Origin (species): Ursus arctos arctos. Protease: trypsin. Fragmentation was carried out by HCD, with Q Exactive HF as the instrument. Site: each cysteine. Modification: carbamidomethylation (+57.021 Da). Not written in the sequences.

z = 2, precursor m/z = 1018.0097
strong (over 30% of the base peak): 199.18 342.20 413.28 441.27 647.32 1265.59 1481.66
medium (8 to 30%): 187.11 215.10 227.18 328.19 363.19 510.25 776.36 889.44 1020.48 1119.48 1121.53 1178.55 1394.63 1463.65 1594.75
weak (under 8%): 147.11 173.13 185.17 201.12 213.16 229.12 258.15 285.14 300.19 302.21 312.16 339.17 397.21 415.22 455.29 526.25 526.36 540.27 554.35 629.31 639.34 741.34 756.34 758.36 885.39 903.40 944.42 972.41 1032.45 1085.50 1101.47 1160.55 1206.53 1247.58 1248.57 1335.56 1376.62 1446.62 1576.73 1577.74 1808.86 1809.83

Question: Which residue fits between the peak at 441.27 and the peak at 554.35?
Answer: The difference is 113.08, which corresponds to leucine or isoleucine (L/I), residue mass 113.08.

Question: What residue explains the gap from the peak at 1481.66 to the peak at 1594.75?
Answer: The difference is 113.09, which corresponds to leucine or isoleucine (L/I), residue mass 113.08.

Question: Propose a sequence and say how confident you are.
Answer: LIDVISESGTMLEHFSEK
Probability correct: 99%

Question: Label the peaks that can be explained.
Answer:
147.11  y1
173.13  internal IS-28
185.17  internal VI-28
187.11  internal DV-28
199.18  a2
201.12  internal IS
213.16  internal VI
215.10  internal DV
227.18  b2
229.12  internal ID
258.15  y2-18
285.14  internal HF
300.19  internal VIS
328.19  internal IDV
342.20  b3
363.19  y3
413.28  a4
415.22  internal DVIS
441.27  b4
526.36  a5
554.35  b5
629.31  y5-18
647.32  y5
741.34  y13^2+
776.36  y6
889.44  y7
1020.48  y8
1121.53  y9
1160.55  y10-18
1178.55  y10
1247.58  y11-18
1265.59  y11
1376.62  y12-18
1394.63  y12
1463.65  y13-18
1481.66  y13
1576.73  y14-18
1577.74  y14-18 isotope
1594.75  y14

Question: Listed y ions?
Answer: y1, y3, y5, y6, y7, y8, y9, y10, y11, y12, y13 and y14.

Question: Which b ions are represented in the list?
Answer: b2, b3, b4 and b5.

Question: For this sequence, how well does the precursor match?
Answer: theoretical_mz=1018.0063; error=+3.4 ppm.

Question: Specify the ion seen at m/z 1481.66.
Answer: The peak at m/z 1481.66 comes from y13, that is, the last 13 residues (SESGTMLEHFSEK), charge 1+.